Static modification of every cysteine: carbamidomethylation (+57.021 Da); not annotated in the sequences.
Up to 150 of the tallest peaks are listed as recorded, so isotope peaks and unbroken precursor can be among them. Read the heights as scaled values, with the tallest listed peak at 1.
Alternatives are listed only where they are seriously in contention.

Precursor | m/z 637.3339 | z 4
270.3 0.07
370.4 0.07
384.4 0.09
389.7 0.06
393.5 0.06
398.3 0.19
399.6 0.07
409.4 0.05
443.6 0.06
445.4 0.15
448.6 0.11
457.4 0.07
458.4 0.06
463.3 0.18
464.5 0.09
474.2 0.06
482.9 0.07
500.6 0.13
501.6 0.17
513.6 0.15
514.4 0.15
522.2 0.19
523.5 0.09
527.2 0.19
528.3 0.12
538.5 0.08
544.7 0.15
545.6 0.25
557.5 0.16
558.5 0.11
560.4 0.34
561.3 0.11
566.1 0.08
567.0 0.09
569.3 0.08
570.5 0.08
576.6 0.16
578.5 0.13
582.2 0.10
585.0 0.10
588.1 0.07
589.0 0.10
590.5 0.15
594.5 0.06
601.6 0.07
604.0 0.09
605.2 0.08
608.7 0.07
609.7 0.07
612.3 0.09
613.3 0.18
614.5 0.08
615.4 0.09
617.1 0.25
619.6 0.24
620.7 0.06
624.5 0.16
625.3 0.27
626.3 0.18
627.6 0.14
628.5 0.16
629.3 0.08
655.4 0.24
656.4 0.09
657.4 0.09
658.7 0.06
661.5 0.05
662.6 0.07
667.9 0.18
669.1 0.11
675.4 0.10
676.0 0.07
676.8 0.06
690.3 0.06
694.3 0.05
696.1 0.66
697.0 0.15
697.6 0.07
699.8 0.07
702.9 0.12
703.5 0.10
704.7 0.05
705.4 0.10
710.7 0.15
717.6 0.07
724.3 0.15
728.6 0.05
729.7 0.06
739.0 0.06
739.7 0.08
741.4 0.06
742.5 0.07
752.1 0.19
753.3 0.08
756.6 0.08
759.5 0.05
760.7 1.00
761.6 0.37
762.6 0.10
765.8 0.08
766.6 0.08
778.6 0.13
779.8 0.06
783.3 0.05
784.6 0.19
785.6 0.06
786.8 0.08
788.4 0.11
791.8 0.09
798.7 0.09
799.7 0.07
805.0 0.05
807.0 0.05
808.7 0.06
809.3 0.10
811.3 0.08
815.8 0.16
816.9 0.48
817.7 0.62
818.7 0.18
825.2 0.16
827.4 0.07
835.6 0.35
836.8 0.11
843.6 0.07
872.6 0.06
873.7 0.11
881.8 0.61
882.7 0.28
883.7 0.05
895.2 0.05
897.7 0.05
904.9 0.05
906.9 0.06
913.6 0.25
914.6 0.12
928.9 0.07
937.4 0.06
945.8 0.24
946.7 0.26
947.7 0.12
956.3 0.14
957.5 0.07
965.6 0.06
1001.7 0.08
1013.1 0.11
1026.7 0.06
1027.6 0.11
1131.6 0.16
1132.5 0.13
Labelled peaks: y4 at 522.2; y12++ at 760.7; y13++ at 817.7; y14++ at 881.8; y15++ at 946.7; b2 at 270.3; b3 at 398.3; b4 at 527.2; b5 at 655.4; b7 at 913.6; b8 at 1026.7; b9++ at 578.5; b16++ at 1013.1; a3 at 370.4; b5 M+1 at 656.4; b7 M+1 at 914.6
Shortlist: {"RLQEQEELEN[Deamidated]YIEHVLLHRP": "tentative", "RLQEQEELENYIEHVLLHRP via the M+1 peak": "speculative", "RLQEQ[Deamidated]EELENYIEHVLLHRP": "speculative"}
Protein match: Neurosecretory protein VGF (Vgf, Q0VGU4)
Precursor neutral mass: 2545.306 Da

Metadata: Sample: Mus musculus. Sample details: run type: fraction series; material: brain; extract: whole proteome, in-gel tryptic digest; fraction: 6. The digesting enzyme was trypsin. Instrument = LTQ Orbitrap; fragmentation = CID. Low-resolution MS/MS; allow 0.5 m/z on fragment masses.